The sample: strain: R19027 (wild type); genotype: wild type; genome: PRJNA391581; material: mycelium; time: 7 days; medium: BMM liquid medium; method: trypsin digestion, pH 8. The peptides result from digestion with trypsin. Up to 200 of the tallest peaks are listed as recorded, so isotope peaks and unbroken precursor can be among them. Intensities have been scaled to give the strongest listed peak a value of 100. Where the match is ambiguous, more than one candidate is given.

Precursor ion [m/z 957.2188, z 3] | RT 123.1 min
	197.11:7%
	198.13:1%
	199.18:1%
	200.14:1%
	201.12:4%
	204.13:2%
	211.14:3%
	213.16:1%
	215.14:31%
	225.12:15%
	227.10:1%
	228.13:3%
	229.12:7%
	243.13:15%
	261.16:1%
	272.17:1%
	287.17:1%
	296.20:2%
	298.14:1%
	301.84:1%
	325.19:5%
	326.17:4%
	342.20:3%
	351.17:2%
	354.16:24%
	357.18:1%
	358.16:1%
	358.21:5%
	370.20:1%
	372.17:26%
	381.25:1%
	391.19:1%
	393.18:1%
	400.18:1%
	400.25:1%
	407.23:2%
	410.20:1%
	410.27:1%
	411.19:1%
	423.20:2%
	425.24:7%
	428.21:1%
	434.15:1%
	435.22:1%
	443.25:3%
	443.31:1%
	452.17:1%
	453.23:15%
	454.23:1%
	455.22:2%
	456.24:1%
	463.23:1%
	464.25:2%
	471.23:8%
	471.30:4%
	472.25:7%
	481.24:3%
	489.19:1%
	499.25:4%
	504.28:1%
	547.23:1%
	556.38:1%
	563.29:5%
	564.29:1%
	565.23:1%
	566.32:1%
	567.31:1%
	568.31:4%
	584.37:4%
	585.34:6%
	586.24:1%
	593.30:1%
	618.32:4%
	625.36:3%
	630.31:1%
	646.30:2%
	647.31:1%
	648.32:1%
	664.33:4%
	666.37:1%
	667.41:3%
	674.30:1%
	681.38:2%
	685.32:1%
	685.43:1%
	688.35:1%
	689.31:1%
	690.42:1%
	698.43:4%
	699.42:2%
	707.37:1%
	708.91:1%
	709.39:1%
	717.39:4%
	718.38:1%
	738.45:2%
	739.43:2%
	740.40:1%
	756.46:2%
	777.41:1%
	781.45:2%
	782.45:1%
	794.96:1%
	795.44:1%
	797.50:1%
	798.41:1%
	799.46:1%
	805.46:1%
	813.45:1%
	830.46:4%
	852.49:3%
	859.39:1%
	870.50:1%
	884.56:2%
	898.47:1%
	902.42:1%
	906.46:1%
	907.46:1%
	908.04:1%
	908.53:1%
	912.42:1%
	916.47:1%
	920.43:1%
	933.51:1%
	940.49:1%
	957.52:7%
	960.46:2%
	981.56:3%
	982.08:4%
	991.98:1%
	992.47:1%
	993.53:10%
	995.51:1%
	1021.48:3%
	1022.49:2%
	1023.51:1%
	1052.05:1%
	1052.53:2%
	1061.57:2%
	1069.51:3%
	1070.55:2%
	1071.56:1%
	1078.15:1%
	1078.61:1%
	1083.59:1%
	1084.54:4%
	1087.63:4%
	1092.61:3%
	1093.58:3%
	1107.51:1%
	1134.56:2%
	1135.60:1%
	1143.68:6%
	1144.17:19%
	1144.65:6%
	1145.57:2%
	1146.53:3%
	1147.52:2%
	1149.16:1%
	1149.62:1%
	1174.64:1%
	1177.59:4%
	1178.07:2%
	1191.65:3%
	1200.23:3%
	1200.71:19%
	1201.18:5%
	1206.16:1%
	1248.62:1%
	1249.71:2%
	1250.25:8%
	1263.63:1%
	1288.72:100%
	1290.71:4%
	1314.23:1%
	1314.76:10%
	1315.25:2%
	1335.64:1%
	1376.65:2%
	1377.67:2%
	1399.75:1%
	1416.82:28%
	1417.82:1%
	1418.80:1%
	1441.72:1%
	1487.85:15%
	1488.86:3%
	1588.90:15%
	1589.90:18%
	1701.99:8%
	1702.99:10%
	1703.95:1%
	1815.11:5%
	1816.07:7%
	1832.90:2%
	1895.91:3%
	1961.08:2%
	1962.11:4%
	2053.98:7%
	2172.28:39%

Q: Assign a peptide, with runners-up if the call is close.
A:
* EIEVINPLFLLTAKPVVYLVNLSER: near certain, 99%

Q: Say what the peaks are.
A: 1288.72: y11 | 2172.28: y19 | 215.14: a2 | 1416.82: y12 | 372.17: b3 | 354.16: b3-H2O | 1589.90: y14 isotope | 1487.85: y13 | 243.13: b2 | 225.12: b2-H2O | 1588.90: y14 | 453.23: b4-H2O | 993.53: y8 | 1702.99: y15 isotope | 1701.99: y15 | 229.12: EV internal | 358.21: PLF internal | 325.19: INP internal | 618.32: y5 | 717.39: y6 | 830.46: y7 | 471.30: PLFL internal | 201.12: LS internal | 1962.11: y17 | 1092.61: y9 | 211.14: PL internal | 228.13: IN internal | 1488.86: y13 isotope | 981.56: y17++ | 342.20: IEV internal | 296.20: PVV internal | 407.23: y7-NH3++ | 200.14: AK internal | 566.32: b5-H2O | 777.41: b7-H2O | 1417.82: y12 isotope | 708.91: y12++ | 391.19: y3 | 1174.64: y10-NH3 | 454.23: b4-H2O isotope | 261.16: LF internal | 908.04: y16++ | 504.28: y4 | 456.24: EVIN internal | 213.16: VI internal | 794.96: y14++ | 813.45: y7-NH3

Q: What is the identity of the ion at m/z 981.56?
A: m/z 981.56, ion y17++, the last 17 residues (FLLTAKPVVYLVNLSER), charge 2+.